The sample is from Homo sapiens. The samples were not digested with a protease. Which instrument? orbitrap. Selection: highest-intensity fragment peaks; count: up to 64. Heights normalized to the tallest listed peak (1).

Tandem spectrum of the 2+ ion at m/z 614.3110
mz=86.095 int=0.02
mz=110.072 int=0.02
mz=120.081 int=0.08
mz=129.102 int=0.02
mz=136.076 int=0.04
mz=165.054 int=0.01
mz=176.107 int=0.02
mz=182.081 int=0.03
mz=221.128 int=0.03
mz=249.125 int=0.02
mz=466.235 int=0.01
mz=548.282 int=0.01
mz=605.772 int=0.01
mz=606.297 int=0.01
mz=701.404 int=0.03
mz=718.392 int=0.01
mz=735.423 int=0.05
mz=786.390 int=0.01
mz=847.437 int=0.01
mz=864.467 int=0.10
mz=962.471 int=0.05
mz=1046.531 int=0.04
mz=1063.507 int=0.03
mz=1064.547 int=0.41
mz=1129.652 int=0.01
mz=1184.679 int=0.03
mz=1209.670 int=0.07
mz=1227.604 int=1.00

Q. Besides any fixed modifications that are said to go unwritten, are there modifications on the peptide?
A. No, none to report.

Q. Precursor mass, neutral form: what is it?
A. The neutral mass is 1226.607 Da, from (m/z − 1.00728) × 2.

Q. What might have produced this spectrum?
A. FTDELRQRY
Chance of being right: 0.99

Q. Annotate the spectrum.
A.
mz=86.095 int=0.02 imm. L/I
mz=110.072 int=0.02 n/a
mz=120.081 int=0.08 imm. F
mz=129.102 int=0.02 n/a
mz=136.076 int=0.04 imm. Y
mz=165.054 int=0.01 n/a
mz=176.107 int=0.02 n/a
mz=182.081 int=0.03 y1
mz=221.128 int=0.03 a2
mz=249.125 int=0.02 b2
mz=466.235 int=0.01 y3
mz=548.282 int=0.01 n/a
mz=605.772 int=0.01 n/a
mz=606.297 int=0.01 n/a
mz=701.404 int=0.03 n/a
mz=718.392 int=0.01 y5-NH3
mz=735.423 int=0.05 y5
mz=786.390 int=0.01 n/a
mz=847.437 int=0.01 y6-NH3
mz=864.467 int=0.10 y6
mz=962.471 int=0.05 y7-NH3
mz=1046.531 int=0.04 b8
mz=1063.507 int=0.03 y8-NH3
mz=1064.547 int=0.41 n/a
mz=1129.652 int=0.01 n/a
mz=1184.679 int=0.03 n/a
mz=1209.670 int=0.07 n/a
mz=1227.604 int=1.00 precursor